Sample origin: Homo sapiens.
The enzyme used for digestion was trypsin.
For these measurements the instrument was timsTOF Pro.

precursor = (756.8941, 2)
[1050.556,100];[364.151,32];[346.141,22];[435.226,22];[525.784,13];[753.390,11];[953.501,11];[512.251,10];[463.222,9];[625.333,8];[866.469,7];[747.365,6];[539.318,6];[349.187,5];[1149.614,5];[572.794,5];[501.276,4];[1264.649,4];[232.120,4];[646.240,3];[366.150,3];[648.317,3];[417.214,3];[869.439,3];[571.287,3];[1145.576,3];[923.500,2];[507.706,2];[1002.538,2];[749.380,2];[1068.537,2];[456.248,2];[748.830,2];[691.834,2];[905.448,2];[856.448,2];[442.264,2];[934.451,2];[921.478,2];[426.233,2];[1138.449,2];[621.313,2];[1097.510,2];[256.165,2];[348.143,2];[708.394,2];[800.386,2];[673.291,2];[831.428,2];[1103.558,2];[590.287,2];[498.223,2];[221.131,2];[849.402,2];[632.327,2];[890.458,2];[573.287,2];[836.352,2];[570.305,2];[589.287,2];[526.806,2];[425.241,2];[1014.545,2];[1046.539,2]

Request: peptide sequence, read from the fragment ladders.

Since the precursor at m/z 756.8941 has charge 2+, its neutral mass is 1511.774 Da.

y ladder, read from the C-terminal end, beginning with water plus a proton (19.018):
y? 349.187: +330.169 = a gap of unknown composition
y? 512.251: +163.064 = Y
y? 625.333: +113.082 = L/I
y? 753.390: +128.057 = Q
y? 866.469: +113.079 = L/I
y? 953.501: +87.032 = S
y? 1050.556: +97.055 = P
y? 1149.614: +99.058 = V
y? 1264.649: +115.035 = D
What is left from the last y ion to MH+: 248.13 = a gap that may be F + T (this step gives no order)

For the b series, read from the N-terminus and start from a proton (1.007):
b? 364.151: +363.144 = a gap of unknown composition
b? 463.222: +99.071 = V

The steps fix (248.13 Da)DVPSLQLY(330.169 Da), where a mass stands for residues that they leave open. Read L as L or I.

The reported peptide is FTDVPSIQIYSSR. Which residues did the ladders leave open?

248.13 Da is FT, whose residues add up to 248.116.
330.169 Da is SSR, whose residues add up to 330.165.
Total: 1511.762 Da calculated, 1511.774 Da from the precursor.

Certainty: almost certain
Ions assigned: {"y9": 1050.556, "b3": 364.151, "b3-H2O": 346.141, "a4": 435.226, "y9 2+": 525.784, "y6": 753.390, "y8": 953.501, "y4": 512.251, "b4": 463.222, "y5": 625.333, "y7": 866.469, "internal-PSIQI": 539.318, "y3": 349.187, "y10": 1149.614, "y11": 1264.649, "internal-SIQI": 442.264, "internal-PSIQ": 426.233, "a2": 221.131}